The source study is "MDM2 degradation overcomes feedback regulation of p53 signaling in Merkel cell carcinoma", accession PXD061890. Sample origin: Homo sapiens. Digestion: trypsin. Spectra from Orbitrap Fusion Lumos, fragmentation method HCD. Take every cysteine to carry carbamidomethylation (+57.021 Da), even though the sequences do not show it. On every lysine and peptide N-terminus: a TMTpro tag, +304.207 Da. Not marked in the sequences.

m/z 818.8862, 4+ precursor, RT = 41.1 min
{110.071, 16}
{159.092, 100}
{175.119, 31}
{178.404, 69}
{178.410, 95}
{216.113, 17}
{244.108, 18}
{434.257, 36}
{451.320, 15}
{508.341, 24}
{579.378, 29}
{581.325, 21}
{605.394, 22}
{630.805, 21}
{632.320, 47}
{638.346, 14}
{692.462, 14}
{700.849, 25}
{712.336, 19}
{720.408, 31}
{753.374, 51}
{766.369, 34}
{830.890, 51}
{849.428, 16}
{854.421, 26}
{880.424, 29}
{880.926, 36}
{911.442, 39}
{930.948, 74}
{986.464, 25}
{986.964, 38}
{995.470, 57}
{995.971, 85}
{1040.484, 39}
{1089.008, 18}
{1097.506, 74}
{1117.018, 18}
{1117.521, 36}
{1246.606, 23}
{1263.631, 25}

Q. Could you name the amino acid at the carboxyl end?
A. Arginine (R).

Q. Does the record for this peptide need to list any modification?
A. No reportable modification.

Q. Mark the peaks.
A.
175.119,y1 +R
1263.631,y10
632.320,y10(2+)
700.849,y11(2+) +H
766.369,y12(2+) +M
830.890,y13(2+) +E
880.424,y14(2+) +V
930.948,y15(2+) +T
995.470,y16(2+) +E
1117.018,y18(2+) +GW
434.257,b1 +E
581.325,b2 +F
638.346,b3 +G
753.374,b4 +D
854.421,b5 +T
911.442,b6 +G
1040.484,b7 +E
1097.506,b8 +G
1246.606,y10-NH3
986.464,y16-H2O(2+)
986.964,y16-NH3(2+)
216.113,GW-CO internal
244.108,GW internal
110.071,imm(H)
159.092,imm(W)
880.926,y14(2+)+i
995.971,y16(2+)+i
1117.521,y18(2+)+i

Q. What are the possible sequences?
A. EFGDTGEGWETVEMHPAYTEEELRR (very strong, 99%)

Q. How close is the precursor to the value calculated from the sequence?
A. From the calculated m/z, 818.8836, an error of +3.2 ppm follows.